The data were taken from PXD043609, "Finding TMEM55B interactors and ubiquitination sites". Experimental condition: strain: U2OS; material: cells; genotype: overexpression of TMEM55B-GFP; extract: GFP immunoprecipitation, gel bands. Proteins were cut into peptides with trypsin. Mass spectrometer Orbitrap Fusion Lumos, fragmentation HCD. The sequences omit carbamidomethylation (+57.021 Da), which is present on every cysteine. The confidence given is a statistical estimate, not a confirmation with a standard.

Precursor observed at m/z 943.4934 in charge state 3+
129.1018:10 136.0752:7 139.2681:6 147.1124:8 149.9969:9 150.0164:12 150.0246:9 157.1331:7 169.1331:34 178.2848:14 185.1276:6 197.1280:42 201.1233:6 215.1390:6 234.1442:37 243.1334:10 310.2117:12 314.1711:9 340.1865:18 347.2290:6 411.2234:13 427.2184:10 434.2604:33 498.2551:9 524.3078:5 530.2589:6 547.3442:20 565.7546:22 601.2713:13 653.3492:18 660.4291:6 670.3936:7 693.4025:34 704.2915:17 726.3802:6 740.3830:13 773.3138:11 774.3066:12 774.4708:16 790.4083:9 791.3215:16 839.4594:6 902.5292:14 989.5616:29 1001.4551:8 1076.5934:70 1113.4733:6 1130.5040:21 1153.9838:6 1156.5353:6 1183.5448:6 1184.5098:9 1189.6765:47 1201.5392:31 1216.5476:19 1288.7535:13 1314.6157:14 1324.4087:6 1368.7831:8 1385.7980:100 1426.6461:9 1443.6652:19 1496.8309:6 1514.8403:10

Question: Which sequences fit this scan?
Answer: LTDENMSPLEALEPVLSSQNILSISK
Conf.: very high, 99%

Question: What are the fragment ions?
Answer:
1385.7980,y13
1076.5934,y10
1189.6765,y11
197.1280,b2-H2O
234.1442,y2
693.4025,y13++
434.2604,y4
1201.5392,b11
989.5616,y9
1130.5040,b10
547.3442,y5
1443.6652,b13
340.1865,int. PLE
653.3492,int. PLEALE
704.2915,b6
791.3215,b7
774.4708,y7
1314.6157,b12
902.5292,y8
1288.7535,y12
411.2234,int. PLEA
310.2117,int. PVL
773.3138,b7-H2O
129.1018,y1-H2O
1514.8403,y14
427.2184,int. SPLE
243.1334,int. LE
1426.6461,b13-NH3
1184.5098,b11-NH3
314.1711,int. LEA
1368.7831,y13-NH3
1001.4551,b9
147.1124,y1
157.1331,int. AL-CO
1496.8309,y14-H2O
347.2290,y3
185.1276,int. AL
215.1390,b2
201.1233,int. LS
660.4291,y6
1113.4733,b10-NH3
524.3078,int. PLEAL

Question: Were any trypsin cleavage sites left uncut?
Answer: The peptide contains none.

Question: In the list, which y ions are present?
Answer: y1, y2, y3, y4, y5, y6, y7, y8, y9, y10, y11, y12, y13 and y14.

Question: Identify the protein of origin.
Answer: NBAS subunit of NRZ tethering complex (NBAS, A2RRP1), residues 1803 to 1828.

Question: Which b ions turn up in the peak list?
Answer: b2, b6, b7, b9, b10, b11, b12 and b13.